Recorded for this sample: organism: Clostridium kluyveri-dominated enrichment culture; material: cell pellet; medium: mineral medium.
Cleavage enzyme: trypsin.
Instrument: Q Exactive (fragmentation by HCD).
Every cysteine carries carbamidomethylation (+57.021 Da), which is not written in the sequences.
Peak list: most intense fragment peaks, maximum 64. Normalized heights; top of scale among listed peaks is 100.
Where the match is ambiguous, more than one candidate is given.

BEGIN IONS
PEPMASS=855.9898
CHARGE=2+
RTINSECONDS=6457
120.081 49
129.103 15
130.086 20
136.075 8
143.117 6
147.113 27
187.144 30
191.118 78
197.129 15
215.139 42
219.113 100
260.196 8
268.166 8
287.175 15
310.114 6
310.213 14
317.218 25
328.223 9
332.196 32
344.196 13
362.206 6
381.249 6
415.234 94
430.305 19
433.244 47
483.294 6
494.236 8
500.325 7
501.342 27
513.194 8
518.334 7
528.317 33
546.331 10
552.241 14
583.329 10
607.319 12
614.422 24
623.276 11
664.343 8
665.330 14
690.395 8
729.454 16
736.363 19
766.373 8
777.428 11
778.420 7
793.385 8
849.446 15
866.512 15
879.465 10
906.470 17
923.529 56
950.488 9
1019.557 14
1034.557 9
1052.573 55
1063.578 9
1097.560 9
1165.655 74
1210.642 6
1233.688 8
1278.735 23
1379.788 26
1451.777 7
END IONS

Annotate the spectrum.
147.113 [y1] | 260.196 [y2] | 317.218 [y3] | 430.305 [y4] | 501.342 [y5] | 614.422 [y6] | 729.454 [y7] | 866.512 [y8] | 923.529 [y9] | 1052.573 [y10] | 1165.655 [y11] | 583.329 [y11^2] | 1278.735 [y12] | 1379.788 [y13] | 690.395 [y13^2] | 219.113 [b2] | 332.196 [b3] | 433.244 [b4] | 546.331 [b5] | 1097.560 [b10] | 1210.642 [b11] | 1451.777 [b14] | 129.103 [y1-H2O] | 130.086 [y1-NH3] | 1034.557 [y10-H2O] | 415.234 [b4-H2O] | 528.317 [b5-H2O] | 191.118 [a2] | 518.334 [a5] | 187.144 [internal IT-CO] | 197.129 [internal IT-H2O] | 215.139 [internal IT] | 310.114 [internal GHD] | 310.213 [internal ITI-H2O] | 328.223 [internal ITI] | 344.196 [internal FIT-H2O] | 362.206 [internal FIT] | 120.081 [immonium F]

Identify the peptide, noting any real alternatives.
{"AFITILEGHDIALGIK": "99%"}

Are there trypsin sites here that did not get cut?
No, none.

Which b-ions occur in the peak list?
b2, b3, b4, b5, b10, b11 and b14.

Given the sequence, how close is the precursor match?
The theoretical m/z is 855.9931, which gives an error of -3.8 ppm.